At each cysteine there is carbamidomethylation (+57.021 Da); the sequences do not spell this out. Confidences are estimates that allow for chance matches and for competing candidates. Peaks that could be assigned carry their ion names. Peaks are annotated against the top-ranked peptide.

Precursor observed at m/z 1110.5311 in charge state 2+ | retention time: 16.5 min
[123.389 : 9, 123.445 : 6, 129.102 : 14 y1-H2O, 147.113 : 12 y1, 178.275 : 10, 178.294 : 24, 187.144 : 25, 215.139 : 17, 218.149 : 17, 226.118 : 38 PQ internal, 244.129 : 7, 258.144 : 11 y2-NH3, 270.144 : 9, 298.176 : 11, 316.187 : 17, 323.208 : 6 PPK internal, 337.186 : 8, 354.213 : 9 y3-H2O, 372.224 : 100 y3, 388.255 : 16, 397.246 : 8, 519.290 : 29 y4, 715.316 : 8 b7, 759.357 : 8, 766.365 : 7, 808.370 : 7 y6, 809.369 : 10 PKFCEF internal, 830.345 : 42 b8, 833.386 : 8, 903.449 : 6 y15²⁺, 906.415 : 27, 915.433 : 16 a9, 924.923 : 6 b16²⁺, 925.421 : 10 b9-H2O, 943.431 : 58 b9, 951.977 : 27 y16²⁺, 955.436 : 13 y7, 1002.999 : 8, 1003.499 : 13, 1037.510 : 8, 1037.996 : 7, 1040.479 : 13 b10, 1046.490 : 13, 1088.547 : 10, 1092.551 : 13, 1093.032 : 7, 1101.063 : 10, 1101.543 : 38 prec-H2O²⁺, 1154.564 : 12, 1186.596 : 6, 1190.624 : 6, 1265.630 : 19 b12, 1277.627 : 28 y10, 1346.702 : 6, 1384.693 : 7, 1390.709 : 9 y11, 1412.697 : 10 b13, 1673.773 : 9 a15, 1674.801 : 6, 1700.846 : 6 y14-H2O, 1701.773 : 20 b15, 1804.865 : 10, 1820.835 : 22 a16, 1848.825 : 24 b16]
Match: MGEPSGRDLPPKFCEFPQK
Est. probability: 0.99
PTMs: only the fixed ones; Formula: C98H150N26O29S2; Monoisotopic mass: 2219.0503 Da; Precursor error: -1.2 ppm; From protein: Tudor domain-containing protein 6 (Tdrd6, P61407); Residues: 1287-1305; Taxon: Mus musculus; Order not fixed by the main ion series: M1-E3, S5-R7, P11-K12, C14-E15, P17-Q18

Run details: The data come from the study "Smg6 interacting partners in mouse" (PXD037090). The sample comes from Mus musculus. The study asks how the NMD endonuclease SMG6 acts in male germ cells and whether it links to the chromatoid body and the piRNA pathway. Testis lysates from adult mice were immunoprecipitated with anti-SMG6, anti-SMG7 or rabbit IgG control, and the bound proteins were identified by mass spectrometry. Sample conditions: material: chromatoid body from testis; genotype: control (Smg6 floxed, Ngn3-Cre negative); extract: DDX4 immunoprecipitation (chromatoid body isolation). Enzyme: trypsin. Which instrument and fragmentation? LTQ Orbitrap Elite and HCD.